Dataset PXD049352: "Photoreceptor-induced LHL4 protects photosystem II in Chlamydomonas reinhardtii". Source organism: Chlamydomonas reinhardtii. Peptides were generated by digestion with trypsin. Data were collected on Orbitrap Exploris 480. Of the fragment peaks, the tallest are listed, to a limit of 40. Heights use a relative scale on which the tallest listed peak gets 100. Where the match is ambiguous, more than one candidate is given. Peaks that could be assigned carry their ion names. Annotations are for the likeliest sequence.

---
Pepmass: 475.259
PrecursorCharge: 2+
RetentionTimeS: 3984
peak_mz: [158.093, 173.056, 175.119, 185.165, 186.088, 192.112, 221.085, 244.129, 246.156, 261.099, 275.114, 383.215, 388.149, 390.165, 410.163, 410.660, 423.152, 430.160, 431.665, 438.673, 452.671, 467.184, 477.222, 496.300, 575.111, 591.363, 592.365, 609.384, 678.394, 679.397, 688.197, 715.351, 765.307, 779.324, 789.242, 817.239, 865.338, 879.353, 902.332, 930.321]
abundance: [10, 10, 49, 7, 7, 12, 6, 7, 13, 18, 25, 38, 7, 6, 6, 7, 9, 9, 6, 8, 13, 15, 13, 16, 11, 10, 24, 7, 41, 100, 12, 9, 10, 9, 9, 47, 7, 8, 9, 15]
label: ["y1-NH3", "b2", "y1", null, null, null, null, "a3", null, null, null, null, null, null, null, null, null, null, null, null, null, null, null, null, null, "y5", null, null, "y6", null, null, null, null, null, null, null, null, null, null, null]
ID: DGVSGLFVR [99%]
Chemical formula: C42H68N12O13
Share of listed intensity explained: 20%
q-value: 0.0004
Protein: Uncharacterized protein (CHLRE_11g467535v5, A8JF47)
Protein positions: 351-359
Taxon: Chlamydomonas reinhardtii
Precursor neutral mass: 948.503 Da
Order not shown by the fragments: D1-G2, G5-V8